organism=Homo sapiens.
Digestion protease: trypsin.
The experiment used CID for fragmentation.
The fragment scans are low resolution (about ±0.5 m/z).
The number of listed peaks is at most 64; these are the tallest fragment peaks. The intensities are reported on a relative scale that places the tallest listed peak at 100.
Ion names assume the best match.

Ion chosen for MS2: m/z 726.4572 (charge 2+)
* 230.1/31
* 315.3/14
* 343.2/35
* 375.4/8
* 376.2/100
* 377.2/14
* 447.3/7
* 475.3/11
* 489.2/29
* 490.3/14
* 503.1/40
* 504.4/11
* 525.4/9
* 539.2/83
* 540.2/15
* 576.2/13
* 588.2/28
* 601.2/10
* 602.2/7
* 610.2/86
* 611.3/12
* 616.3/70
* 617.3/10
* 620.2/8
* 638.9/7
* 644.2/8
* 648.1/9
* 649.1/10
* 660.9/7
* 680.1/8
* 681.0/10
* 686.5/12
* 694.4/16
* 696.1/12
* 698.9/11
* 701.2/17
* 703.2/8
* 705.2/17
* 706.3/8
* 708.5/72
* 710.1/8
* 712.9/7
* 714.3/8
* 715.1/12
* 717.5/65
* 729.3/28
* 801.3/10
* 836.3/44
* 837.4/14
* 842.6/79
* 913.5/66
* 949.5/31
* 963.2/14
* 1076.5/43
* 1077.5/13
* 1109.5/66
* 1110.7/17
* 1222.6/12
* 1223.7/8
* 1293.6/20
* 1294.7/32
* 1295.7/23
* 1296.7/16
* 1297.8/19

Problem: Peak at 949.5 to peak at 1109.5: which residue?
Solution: The gap equals 160.0 and corresponds to cysteine (C) with carbamidomethylation, which has a residue mass of 160.0.

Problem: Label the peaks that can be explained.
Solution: 376.2 y1 | 610.2 y3 | 539.2 y2 | 616.3 b3 | 1109.5 y7 | 913.5 b6 | 717.5 parent-H2O++ | 836.3 y5 | 1076.5 b7 | 503.1 b2 | 343.2 b1 | 949.5 y6 | 588.2 a3 | 729.3 b4 | 540.2 y2 M+1 | 315.3 a1 | 377.2 y1 M+1 | 837.4 y5 M+1 | 1077.5 b7 M+1 | 611.3 y3 M+1 | 475.3 y6++ or a2 | 617.3 b3 M+1

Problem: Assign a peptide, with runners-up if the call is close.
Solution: [+229.1629]-IC[+57.0215]LLLAYK[+229.1629] [99%]

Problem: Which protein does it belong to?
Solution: Serine/threonine-protein phosphatase PP1-alpha catalytic subunit (PPP1CA, P62136), residues 104 to 111 (shared; other genes: 2).

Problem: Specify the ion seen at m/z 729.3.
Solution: The signal at m/z 729.3 is annotated b4: the first 4 residues (ICLL), charge 1+.

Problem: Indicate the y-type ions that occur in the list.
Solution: y1, y2, y3, y5, y6 and y7.